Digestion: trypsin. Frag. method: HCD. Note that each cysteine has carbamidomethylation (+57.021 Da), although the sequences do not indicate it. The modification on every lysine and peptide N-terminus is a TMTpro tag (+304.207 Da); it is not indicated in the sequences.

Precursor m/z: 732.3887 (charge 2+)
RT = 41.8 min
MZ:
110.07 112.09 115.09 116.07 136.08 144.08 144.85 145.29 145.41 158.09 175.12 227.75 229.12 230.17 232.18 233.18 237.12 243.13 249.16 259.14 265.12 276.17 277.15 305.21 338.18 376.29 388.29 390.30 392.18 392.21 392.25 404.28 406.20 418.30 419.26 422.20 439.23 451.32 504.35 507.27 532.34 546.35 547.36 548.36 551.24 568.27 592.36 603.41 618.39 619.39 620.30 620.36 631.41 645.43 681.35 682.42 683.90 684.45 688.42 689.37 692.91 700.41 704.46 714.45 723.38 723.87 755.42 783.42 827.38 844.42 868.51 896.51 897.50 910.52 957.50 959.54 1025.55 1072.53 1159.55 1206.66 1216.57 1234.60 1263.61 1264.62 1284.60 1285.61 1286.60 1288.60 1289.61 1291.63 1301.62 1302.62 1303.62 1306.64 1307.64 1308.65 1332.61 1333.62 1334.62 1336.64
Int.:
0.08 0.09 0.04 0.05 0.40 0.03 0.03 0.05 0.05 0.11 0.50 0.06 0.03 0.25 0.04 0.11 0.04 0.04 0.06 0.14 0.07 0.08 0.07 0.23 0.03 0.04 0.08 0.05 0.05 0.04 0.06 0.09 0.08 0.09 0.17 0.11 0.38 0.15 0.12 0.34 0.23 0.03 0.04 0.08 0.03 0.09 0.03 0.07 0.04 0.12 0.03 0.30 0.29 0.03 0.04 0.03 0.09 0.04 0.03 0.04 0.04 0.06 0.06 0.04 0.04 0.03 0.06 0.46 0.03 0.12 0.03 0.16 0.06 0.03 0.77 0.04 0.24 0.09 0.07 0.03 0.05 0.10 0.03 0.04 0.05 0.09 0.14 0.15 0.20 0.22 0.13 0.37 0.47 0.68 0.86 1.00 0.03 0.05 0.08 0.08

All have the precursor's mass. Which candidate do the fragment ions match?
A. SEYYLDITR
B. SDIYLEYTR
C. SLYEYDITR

SDIYLEYTR, option B.

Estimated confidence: high
What each peak is: 957.50 is y7, 175.12 is y1, 783.42 is b4, 136.08 is imm Y, 439.23 is y3, 507.27 is b2, 620.36 is b3, 1025.55 is b6, 305.21 is intact tag, 896.51 is b5, 259.14 is y2-NH3, 844.42 is y6, 422.20 is y3-NH3, 158.09 is y1-NH3, 568.27 is y4, 1072.53 is y8, 112.09 is imm R-NH3, 406.20 is int(YLE), 276.17 is y2, 392.25 is b1, 755.42 is a4, 392.18 is int(DIY), 681.35 is y5, 723.38 is precursor-H2O(2+), 551.24 is y4-NH3, 868.51 is a5, 592.36 is a3, 723.87 is precursor-NH3(2+)